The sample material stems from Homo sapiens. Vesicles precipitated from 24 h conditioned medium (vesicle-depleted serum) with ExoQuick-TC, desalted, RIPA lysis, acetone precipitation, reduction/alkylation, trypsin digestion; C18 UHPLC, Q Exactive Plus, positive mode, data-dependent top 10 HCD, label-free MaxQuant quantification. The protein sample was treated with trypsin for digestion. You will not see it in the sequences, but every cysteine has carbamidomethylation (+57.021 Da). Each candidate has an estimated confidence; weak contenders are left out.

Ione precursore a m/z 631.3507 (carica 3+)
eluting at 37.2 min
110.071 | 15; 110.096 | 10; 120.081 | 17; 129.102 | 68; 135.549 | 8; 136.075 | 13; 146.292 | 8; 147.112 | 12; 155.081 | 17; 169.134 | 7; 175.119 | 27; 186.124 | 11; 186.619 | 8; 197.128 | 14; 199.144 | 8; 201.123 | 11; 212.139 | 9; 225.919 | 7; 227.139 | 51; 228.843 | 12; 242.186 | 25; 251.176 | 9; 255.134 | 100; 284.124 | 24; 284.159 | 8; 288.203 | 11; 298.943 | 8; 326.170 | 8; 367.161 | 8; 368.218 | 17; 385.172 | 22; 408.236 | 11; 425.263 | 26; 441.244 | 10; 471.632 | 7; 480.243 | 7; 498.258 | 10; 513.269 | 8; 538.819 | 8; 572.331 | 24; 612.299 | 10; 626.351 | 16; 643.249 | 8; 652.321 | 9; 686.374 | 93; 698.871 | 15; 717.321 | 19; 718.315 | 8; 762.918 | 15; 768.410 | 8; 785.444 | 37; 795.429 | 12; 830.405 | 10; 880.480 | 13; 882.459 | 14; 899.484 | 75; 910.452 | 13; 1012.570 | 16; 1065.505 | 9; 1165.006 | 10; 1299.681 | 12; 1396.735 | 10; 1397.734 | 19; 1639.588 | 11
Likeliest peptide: (+26)-VELKPGETLNVNFHLR, good
Modifications: an acetaldehyde adduct on the N-terminus
Intensity explained: 63%
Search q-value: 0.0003
Source protein: Complement C3 (C3, Q2UVX4)
Location: 461-476
Species: Bos taurus
Order not shown by the fragments: V1-E2, G6-T8
Labelled peaks:
110.071 | 15 [imm. H]; 110.096 | 10 [?]; 120.081 | 17 [imm. F]; 129.102 | 68 [?]; 135.549 | 8 [?]; 136.075 | 13 [?]; 146.292 | 8 [?]; 147.112 | 12 [?]; 155.081 | 17 [internal-PG]; 169.134 | 7 [?]; 175.119 | 27 [y1]; 186.124 | 11 [?]; 186.619 | 8 [?]; 197.128 | 14 [?]; 199.144 | 8 [?]; 201.123 | 11 [?]; 212.139 | 9 [?]; 225.919 | 7 [?]; 227.139 | 51 [a2]; 228.843 | 12 [?]; 242.186 | 25 [internal-LK]; 251.176 | 9 [?]; 255.134 | 100 [b2]; 284.124 | 24 [internal-PGE]; 284.159 | 8 [?]; 288.203 | 11 [y2]; 298.943 | 8 [?]; 326.170 | 8 [?]; 367.161 | 8 [?]; 368.218 | 17 [b3]; 385.172 | 22 [internal-PGET]; 408.236 | 11 [y3-NH3]; 425.263 | 26 [y3]; 441.244 | 10 [internal-LNVN]; 471.632 | 7 [?]; 480.243 | 7 [?]; 498.258 | 10 [internal-PGETL]; 513.269 | 8 [?]; 538.819 | 8 [?]; 572.331 | 24 [y4]; 612.299 | 10 [internal-PGETLN]; 626.351 | 16 [?]; 643.249 | 8 [?]; 652.321 | 9 [?]; 686.374 | 93 [y5]; 698.871 | 15 [y12++]; 717.321 | 19 [?]; 718.315 | 8 [?]; 762.918 | 15 [y13++]; 768.410 | 8 [y6-NH3]; 785.444 | 37 [y6]; 795.429 | 12 [?]; 830.405 | 10 [?]; 880.480 | 13 [b8]; 882.459 | 14 [y7-NH3]; 899.484 | 75 [y7]; 910.452 | 13 [?]; 1012.570 | 16 [y8]; 1065.505 | 9 [?]; 1165.006 | 10 [?]; 1299.681 | 12 [y11]; 1396.735 | 10 [y12]; 1397.734 | 19 [?]; 1639.588 | 11 [?]